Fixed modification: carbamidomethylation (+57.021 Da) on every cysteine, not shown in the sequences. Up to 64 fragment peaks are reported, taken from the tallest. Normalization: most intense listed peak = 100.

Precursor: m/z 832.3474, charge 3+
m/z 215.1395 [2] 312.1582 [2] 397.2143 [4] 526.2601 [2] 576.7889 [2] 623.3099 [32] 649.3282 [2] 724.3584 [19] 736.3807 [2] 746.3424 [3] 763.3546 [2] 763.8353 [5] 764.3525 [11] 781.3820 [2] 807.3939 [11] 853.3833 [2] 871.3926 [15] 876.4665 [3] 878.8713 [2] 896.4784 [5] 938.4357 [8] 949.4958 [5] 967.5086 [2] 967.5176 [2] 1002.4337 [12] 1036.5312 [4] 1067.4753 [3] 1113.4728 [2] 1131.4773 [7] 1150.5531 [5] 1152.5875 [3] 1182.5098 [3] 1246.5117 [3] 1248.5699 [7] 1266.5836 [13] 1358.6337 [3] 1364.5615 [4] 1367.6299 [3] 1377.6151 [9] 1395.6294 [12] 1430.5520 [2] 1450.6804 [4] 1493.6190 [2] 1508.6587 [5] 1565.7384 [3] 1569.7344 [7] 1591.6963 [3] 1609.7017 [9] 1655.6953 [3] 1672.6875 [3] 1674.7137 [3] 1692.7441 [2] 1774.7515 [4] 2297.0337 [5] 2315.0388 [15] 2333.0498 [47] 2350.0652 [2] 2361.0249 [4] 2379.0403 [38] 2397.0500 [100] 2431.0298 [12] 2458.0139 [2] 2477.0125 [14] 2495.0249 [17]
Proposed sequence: ELDR(+6)EDK(+4)AS(ph)DDEMM(ox)TPESER(+6) (very strong)
Chemical formula: C81[13C]12H148[2H]4N27O46PS2
Theoretical neutral mass: 2494.0217 Da
Precursor mass error: -0.6 ppm
Bonds covered: 12 of 19
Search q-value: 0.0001
Observed mass: 2494.020 Da
Residues whose order the peaks leave open: E1-E5, S9-D10, S18-R20
Fragment ions: 215.1395 = a_2 | 312.1582 = y_5^2 | 397.2143 = y_3 | 526.2601 = y_4 | 623.3099 = y_5 | 649.3282 = b_5 | 724.3584 = y_6 | 746.3424 = b_6-H2O | 763.8353 = b_13-H3PO4^2 | 764.3525 = b_6 | 807.3939 = y_7-CH4SO | 853.3833 = y_7-H2O | 871.3926 = y_7 | 896.4784 = b_7 | 938.4357 = y_8-CH4SO | 949.4958 = b_8-H2O | 967.5086 = b_8 | 1002.4337 = y_8 | 1036.5312 = b_9-H3PO4 | 1067.4753 = y_9-CH4SO | 1113.4728 = y_9-H2O | 1131.4773 = y_9 | 1182.5098 = y_10-CH4SO | 1246.5117 = y_10 | 1266.5836 = b_11-H3PO4 | 1364.5615 = b_11 | 1395.6294 = b_12-H3PO4 | 1430.5520 = y_12-H3PO4 | 1493.6190 = b_12 | 1774.7515 = b_15-H3PO4 | 2495.0249 = parent

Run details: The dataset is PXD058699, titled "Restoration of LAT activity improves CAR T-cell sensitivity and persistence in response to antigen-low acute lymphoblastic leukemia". Sample organism: Homo sapiens. Protease used: trypsin. The mass spectrometer was Q Exactive HF-X. Fragments with a clear isotope pattern were recalculated as singly charged ions.